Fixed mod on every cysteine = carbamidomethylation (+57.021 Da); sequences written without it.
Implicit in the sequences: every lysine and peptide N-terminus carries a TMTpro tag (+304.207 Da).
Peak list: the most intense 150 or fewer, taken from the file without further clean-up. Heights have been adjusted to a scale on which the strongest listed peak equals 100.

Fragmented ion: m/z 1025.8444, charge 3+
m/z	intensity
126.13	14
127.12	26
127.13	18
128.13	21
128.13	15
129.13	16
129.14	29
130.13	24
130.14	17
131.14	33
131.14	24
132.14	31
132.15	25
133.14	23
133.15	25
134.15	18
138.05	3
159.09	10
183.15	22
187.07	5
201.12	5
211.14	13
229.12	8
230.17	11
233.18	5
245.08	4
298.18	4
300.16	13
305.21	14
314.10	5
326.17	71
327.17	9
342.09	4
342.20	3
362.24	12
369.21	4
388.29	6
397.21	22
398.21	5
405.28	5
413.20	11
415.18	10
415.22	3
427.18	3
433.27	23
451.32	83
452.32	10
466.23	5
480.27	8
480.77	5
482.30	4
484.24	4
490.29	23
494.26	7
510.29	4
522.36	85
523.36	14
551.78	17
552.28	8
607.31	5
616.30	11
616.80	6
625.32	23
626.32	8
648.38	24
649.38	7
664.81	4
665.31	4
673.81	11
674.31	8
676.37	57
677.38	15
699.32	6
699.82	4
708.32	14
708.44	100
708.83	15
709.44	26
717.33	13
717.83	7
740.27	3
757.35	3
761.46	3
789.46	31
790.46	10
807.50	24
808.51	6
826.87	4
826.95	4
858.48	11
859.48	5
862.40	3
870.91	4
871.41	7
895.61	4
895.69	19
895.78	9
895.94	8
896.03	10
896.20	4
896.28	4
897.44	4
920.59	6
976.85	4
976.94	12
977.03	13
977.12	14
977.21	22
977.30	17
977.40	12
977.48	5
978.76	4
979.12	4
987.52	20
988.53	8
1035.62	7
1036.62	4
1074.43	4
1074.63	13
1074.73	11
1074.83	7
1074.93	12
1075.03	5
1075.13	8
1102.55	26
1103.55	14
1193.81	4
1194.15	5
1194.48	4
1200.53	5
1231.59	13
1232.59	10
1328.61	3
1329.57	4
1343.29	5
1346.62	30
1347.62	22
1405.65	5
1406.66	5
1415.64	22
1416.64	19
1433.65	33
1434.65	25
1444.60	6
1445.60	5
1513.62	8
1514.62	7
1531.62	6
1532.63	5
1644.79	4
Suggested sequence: GAGWLS(+79.97)EDEDSPLDALDLVWAK, 99%
Mods: phosphorylation on S6; Formula: C123[13C]14H210N27[15N]4O46P; Theoretical neutral mass: 3074.5135 Da; Bond coverage: 15 of 21; Protein match: Peregrin (BRPF1, P55201); Species: Homo sapiens; Observed mass: 3074.511 Da; Residues whose order the peaks leave open: S6-D8, P12-L16
Labelled peaks: y3 at 708.44, y2 at 522.36, y1 at 451.32, internal-PLD at 326.17, b4 at 676.37, b11-H3PO4 at 1433.65, reporter at 131.14, reporter at 132.14, b5 at 789.46, b10-H3PO4 at 1346.62, reporter at 129.14, y3 13C at 709.44, b8-H3PO4 at 1102.55, reporter at 127.12, reporter at 132.15, reporter at 133.15, b11-H3PO4 13C at 1434.65, reporter at 130.13, reporter at 131.14, a4 at 648.38, y4 at 807.50, b2 at 433.27, b3 at 490.29, reporter at 133.14, internal-PLDALD at 625.32, b10-H3PO4 13C at 1347.62, internal-PL-CO at 183.15, internal-PLDA at 397.21, reporter at 128.13, b7-H3PO4 at 987.52, reporter at 127.13, reporter at 134.15, reporter at 130.14, reporter at 129.13, b4 13C at 677.38, reporter at 128.13, reporter at 126.13, cleaved tag at 305.21, b8-H3PO4 13C at 1103.55, y2 13C at 523.36, b9-H3PO4 at 1231.59, internal-PL at 211.14, internal-LDA at 300.16, b1 at 362.24, b6-H3PO4 at 858.48, internal-DSPL at 413.20, b9-H3PO4 13C at 1232.59, imm W at 159.09, internal-DALD at 415.18, b5 13C at 790.46, y1 13C at 452.32, internal-PLD 13C at 327.17, internal-LD at 229.12, b11-H2O at 1513.62, internal-PLDALD 13C at 626.32, b7-H3PO4 13C at 988.53, y6 at 1035.62, b11-H2O 13C at 1514.62, a4 13C at 649.38, y4 13C at 808.51, y5 at 920.59, b10 at 1444.60, b11 at 1531.62, a2 at 405.28, b11 13C at 1532.63, b8 at 1200.53, internal-LD-CO at 201.12, internal-DA at 187.07, internal-PLDA 13C at 398.21, b6-H3PO4 13C at 859.48, b10 13C at 1445.60, y6 13C at 1036.62, b9 at 1329.57, internal-ED at 245.08, internal-SPL at 298.18, internal-PLDAL at 510.29, a5 at 761.46, internal-LDL at 342.20

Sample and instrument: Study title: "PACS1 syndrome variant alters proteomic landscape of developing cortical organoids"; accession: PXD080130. The material is from Homo sapiens. The sample: material: cortical organoids. Proteolysis was carried out with trypsin. Fragment spectra were generated by HCD and measured on Orbitrap Fusion Lumos.